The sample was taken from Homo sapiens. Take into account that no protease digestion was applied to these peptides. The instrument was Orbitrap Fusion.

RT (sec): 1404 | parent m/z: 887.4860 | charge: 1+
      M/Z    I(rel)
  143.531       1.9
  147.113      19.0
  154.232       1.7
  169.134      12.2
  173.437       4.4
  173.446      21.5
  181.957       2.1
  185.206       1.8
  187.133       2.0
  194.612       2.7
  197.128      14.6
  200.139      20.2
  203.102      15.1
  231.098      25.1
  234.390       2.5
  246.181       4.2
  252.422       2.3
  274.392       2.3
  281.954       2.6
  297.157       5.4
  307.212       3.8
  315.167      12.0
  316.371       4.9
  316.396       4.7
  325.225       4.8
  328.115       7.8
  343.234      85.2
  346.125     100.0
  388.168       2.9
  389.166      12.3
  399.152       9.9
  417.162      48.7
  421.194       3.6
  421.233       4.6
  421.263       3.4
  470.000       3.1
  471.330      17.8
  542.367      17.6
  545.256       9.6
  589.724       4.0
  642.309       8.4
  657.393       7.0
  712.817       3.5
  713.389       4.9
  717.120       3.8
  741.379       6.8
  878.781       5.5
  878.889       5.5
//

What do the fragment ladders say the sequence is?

The neutral mass of the precursor (m/z 887.4860, 1+) is 886.479 Da.

y series, reading in from the C-terminus, initial value water plus a proton (19.018):
y1 147.113: +128.095 = K
y2 246.181: +99.068 = V
y3 343.234: +97.053 = P
y4 471.330: +128.096 = K
y5 542.367: +71.037 = A
y6 657.393: +115.026 = D
The gap from the last y ion to the whole peptide (MH+) is 230.09, which corresponds to a gap, perhaps E + T, or M + V

Take a proton (1.007) as the start and read the b series from the N-terminus:
b2 231.098: +230.091 = a gap, perhaps E + T, or M + V
b3 346.125: +115.027 = D
b4 417.162: +71.037 = A
b5 545.256: +128.094 = K
b6 642.309: +97.053 = P
b7 741.379: +99.070 = V
(MH+ - H2O) less the final b ion: 128.10 = K

That gives <230.091>DAKPVK; these steps do not settle the rest.

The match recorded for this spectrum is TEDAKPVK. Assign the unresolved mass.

- TE: calculated 230.090, observed 230.091
Its calculated mass is 886.476 Da, and the precursor gives 886.479.

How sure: 99%
Explained peaks: 147.113 (y1), 246.181 (y2), 343.234 (y3), 471.330 (y4), 542.367 (y5), 657.393 (y6), 231.098 (b2), 346.125 (b3), 417.162 (b4), 545.256 (b5), 642.309 (b6), 741.379 (b7), 325.225 (y3-H2O), 399.152 (b4-H2O), 203.102 (a2), 389.166 (a4), 169.134 (int. PV-CO), 197.128 (int. PV), 200.139 (int. AK), 315.167 (int. DAK)